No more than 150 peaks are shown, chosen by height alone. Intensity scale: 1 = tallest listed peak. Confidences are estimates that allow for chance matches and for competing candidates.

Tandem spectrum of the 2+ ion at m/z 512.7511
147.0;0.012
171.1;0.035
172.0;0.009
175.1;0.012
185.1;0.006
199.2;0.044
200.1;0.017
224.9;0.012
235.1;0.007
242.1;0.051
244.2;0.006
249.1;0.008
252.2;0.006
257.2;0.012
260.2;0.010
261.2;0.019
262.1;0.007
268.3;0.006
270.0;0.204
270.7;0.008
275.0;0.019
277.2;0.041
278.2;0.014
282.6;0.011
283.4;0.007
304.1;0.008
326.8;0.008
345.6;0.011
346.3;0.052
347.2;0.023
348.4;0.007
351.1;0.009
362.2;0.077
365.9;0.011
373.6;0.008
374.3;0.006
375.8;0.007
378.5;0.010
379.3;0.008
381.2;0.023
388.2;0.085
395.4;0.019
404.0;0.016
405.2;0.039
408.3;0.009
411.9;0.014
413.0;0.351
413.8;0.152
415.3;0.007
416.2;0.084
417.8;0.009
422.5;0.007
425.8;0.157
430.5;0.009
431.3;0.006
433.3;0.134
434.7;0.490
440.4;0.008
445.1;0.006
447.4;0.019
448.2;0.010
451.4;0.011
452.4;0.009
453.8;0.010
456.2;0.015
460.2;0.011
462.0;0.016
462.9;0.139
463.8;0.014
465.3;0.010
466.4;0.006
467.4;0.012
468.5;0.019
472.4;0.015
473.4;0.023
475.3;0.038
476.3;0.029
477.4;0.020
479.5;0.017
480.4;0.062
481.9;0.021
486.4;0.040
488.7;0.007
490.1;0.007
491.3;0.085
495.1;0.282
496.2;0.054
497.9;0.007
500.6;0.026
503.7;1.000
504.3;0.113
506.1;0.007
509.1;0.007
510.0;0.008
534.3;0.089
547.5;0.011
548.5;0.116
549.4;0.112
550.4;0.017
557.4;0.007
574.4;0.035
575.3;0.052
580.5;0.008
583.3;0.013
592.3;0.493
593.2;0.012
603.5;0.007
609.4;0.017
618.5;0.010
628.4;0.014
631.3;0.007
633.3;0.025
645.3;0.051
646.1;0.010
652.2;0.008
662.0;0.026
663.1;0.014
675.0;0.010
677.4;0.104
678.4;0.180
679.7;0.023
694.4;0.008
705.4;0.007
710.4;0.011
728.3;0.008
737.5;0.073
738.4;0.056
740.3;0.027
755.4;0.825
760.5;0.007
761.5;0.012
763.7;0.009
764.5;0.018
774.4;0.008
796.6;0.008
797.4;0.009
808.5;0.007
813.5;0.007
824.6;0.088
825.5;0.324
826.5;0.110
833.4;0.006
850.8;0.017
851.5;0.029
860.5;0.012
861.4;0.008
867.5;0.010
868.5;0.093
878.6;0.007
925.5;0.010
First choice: (ac)-NIYTETNK - very high, 99%
Modifications: acetylation on the N-terminus
Elemental formula: C44H69N11O17
Explained intensity: 52%
Bond coverage: 5 of 7
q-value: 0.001
Precursor neutral mass: 1023.488 Da
Residues the ladder does not order: T6-K8
Annotation:
- a2, 242.1
- b2, 270.0
- y3, 362.2
- a3, 405.2
- b3-NH3, 416.2
- y7-H2O++, 425.8
- b3, 433.3
- y7++, 434.7
- y4-H2O, 473.4
- y4, 491.3
- precursor-H2O++, 503.7
- b4, 534.3
- y5-H2O, 574.4
- y5-NH3, 575.3
- y5, 592.3
- y5 iso1, 593.2
- b5-H2O, 645.3
- y6-H2O, 737.5
- y6, 755.4
- y7-NH3, 851.5
- y7, 868.5

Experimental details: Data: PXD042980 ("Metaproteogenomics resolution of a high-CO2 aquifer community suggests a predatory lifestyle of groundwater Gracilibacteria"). The sample: organism: groundwater microbial community; material: filtered groundwater biomass; setting: high-CO2 cold-water geyser groundwater; extract: SDS protein extract, in-gel tryptic digest. Proteins were digested with trypsin. Peptides were fragmented with CID and the spectra were recorded on LTQ Orbitrap Elite. MS2 resolution: low (0.5 m/z tolerance).